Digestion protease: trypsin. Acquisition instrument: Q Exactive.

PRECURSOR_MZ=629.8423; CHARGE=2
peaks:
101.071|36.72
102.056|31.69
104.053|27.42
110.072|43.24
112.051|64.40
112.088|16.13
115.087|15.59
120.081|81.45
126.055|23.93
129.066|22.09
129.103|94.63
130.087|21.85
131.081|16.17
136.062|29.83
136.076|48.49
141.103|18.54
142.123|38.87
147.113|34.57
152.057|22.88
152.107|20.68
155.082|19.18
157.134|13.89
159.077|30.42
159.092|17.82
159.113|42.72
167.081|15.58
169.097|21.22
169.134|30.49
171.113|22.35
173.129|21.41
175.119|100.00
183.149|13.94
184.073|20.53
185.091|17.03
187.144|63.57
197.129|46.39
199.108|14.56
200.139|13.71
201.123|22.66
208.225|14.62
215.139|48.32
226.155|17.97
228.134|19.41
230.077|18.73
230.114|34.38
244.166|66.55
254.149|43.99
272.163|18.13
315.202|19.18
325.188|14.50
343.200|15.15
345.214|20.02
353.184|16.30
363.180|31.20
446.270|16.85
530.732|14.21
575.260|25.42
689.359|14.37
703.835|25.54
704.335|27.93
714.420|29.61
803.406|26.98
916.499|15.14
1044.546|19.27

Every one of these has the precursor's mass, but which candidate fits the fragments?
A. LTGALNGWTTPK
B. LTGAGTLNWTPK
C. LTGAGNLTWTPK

A

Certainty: 99%
Peaks accounted for:
* 147.113 = y1
* 244.166 = y2
* 345.214 = y3
* 689.359 = y6
* 803.406 = y7
* 916.499 = y8
* 1044.546 = y10
* 215.139 = b2
* 272.163 = b3
* 343.200 = b4
* 129.103 = y1-H2O
* 130.087 = y1-NH3
* 226.155 = y2-H2O
* 197.129 = b2-H2O
* 254.149 = b3-H2O
* 325.188 = b4-H2O
* 187.144 = a2
* 315.202 = a4
* 230.114 = internal TGA
* 159.092 = imm(W)